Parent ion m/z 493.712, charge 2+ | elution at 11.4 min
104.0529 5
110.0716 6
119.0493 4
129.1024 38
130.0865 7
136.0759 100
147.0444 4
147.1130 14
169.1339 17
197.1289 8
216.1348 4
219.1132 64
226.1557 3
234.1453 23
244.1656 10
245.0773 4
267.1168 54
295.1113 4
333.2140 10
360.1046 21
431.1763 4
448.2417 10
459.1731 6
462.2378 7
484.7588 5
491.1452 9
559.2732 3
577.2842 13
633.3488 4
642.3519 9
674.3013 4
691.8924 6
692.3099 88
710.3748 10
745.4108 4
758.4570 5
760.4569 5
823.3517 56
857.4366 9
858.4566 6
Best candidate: YMDEDVSK [near certain]
Molecular formula: C41H63N9O17S
Cleavages seen: 7 of 7
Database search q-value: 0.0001
Species: Methanococcus maripaludis
Observed mass: 985.409 Da
Peaks accounted for:
104.0529 5 Imm-M
110.0716 6 ?
119.0493 4 ?
129.1024 38 y1-H2O
130.0865 7 y1-NH3
136.0759 100 Imm-Y
147.0444 4 ?
147.1130 14 y1
169.1339 17 ?
197.1289 8 ?
216.1348 4 y2-H2O
219.1132 64 ?
226.1557 3 ?
234.1453 23 y2
244.1656 10 ?
245.0773 4 int DE
267.1168 54 a2
295.1113 4 b2
333.2140 10 y3
360.1046 21 int DED
431.1763 4 int EDVS
448.2417 10 y4
459.1731 6 int DEDV
462.2378 7 ?
484.7588 5 ?
491.1452 9 int MDED
559.2732 3 y5-H2O
577.2842 13 y5
633.3488 4 ?
642.3519 9 ?
674.3013 4 y6-H2O
691.8924 6 ?
692.3099 88 y6
710.3748 10 ?
745.4108 4 ?
758.4570 5 ?
760.4569 5 ?
823.3517 56 y7
857.4366 9 ?
858.4566 6 ?

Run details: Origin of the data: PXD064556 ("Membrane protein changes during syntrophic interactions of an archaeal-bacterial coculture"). The study's record names Nitratidesulfovibrio vulgaris str. Hildenborough and Methanococcus maripaludis S2. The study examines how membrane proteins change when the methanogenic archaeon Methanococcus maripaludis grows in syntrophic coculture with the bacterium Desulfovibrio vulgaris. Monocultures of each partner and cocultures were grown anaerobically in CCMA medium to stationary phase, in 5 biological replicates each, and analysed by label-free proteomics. Experimental condition: treatment: monoculture; material: whole cells; medium: CCMA medium, anaerobic, 37 °C; time: stationary phase. Cleaved with trypsin. Instrument: Orbitrap Exploris 480; fragmentation: HCD.